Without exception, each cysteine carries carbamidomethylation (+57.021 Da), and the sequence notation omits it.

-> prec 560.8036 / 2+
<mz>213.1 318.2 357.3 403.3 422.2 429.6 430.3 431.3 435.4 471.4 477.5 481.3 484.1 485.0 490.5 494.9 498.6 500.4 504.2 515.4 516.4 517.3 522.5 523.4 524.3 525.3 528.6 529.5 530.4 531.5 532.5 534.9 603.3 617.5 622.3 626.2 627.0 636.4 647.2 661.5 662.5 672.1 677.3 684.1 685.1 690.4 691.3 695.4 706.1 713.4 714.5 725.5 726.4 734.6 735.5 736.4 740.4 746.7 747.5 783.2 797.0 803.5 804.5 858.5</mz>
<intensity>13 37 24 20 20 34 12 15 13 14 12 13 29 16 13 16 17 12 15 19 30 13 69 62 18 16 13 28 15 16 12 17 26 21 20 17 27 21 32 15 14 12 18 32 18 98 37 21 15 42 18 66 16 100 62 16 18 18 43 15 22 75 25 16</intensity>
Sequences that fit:
#1 FGILSENVNK, probable
Modified residues: none | Chemical formula: C50H81N13O16 | Share of listed intensity explained: 21% | Cleavages seen: 3 of 9 | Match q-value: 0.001 | Organism: Trypanosoma cruzi | Observed mass: 1119.593 Da
Labelled peaks: [(318.2, "b3+"), (403.3, "a4+"), (431.3, "b4+"), (500.4, "b5-H2O+"), (603.3, "y5+"), (690.4, "y6+"), (691.3, "y6+ isotope"), (803.5, "y7+"), (804.5, "y7+ isotope")]

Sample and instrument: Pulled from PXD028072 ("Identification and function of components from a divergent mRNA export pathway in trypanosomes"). Organism of origin: Trypanosoma cruzi Dm28c. Sample details: strain: Dm28c; genotype: wild type. The protein sample was treated with trypsin for digestion. Analysis was carried out on LTQ Orbitrap XL ETD. Low-resolution MS/MS; allow 0.5 m/z on fragment masses.